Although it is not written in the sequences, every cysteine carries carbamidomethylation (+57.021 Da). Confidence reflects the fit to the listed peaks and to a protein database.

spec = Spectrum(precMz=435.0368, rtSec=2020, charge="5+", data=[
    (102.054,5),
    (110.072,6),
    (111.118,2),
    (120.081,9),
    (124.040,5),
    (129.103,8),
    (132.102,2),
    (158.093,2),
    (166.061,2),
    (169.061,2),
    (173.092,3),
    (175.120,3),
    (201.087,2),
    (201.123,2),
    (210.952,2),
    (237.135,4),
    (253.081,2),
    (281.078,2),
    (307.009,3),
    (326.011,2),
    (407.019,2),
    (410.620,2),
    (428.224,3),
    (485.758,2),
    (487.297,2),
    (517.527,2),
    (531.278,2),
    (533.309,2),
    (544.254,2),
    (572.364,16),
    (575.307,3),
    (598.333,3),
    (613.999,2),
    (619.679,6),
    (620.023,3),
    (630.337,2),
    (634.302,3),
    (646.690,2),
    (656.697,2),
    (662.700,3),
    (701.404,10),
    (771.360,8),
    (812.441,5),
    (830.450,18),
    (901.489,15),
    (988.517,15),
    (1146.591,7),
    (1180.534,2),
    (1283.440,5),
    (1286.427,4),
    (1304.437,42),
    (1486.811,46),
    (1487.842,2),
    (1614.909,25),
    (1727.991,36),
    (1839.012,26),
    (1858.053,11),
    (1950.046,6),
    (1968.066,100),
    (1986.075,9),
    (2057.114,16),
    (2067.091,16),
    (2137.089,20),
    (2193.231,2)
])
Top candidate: NAEELKARISASAEELRQR
Chance of being right: 99%
Runners-up: -
Theoretical neutral mass: 2170.1454 Da | Precursor mass error: +1.0 ppm | Matched intensity: 65% | Bonds covered: 14 of 18 | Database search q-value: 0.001 | Protein's organism: Homo sapiens | Observed mass: 2170.148 Da
Peak assignments:
mz,ion
102.054,imm(E)
158.093,a2
169.061,b2-NH3
173.092,internal AE-CO
175.120,y1
201.087,internal AE
201.123,internal IS
485.758,y8-H2O(2+)
572.364,y4
619.679,y16(3+)
630.337,y11(2+)
662.700,y17(3+)
701.404,y5
812.441,y6-H2O
830.450,y6
901.489,y7
988.517,y8
1146.591,y10
1486.811,y13
1614.909,y14
1727.991,y15
1839.012,y16-H2O
1968.066,y17-H2O
1986.075,y17
2057.114,y18

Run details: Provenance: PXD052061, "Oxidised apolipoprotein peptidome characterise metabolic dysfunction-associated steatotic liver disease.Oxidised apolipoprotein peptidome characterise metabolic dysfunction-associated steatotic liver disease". Sample organism: Homo sapiens. Sample conditions: material: serum. Proteolytic digestion was not part of the sample preparation. Run on Q Exactive.